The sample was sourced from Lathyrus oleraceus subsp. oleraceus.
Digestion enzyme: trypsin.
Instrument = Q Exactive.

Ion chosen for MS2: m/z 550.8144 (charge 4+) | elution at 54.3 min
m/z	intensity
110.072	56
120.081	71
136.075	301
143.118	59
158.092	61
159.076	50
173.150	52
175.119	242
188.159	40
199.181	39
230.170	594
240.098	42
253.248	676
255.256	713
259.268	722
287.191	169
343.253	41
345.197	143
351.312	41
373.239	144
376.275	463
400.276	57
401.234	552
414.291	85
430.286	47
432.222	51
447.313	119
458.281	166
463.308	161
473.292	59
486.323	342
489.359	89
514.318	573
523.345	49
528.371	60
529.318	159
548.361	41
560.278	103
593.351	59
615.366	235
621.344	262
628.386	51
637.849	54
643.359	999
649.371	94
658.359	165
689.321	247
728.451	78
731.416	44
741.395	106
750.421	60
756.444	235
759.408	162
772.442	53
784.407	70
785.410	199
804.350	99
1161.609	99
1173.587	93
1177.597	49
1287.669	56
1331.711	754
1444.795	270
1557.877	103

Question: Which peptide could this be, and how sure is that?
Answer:
#1 (+229.16)-GNLELLGLK(+229.16)N(+0.98)EQQER, 0.99

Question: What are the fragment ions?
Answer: [(643.359, "b(4)"), (1331.711, "y(9)"), (230.170, "intact tag"), (514.318, "b(3)"), (401.234, "b(2)"), (486.323, "a(3)"), (1444.795, "y(10)"), (689.321, "y(5)"), (175.119, "y(1)"), (615.366, "a(4)"), (756.444, "b(5)"), (287.191, "b(1)"), (373.239, "a(2)"), (1557.877, "y(11)"), (560.278, "y(4)"), (1161.609, "y(7)"), (804.350, "y(6)"), (728.451, "a(5)"), (158.092, "y(1)-NH3"), (528.371, "int GLK(+229.16)"), (473.292, "int K(+229.16)N(+0.98)"), (637.849, "y(8) 2+"), (432.222, "y(3)")]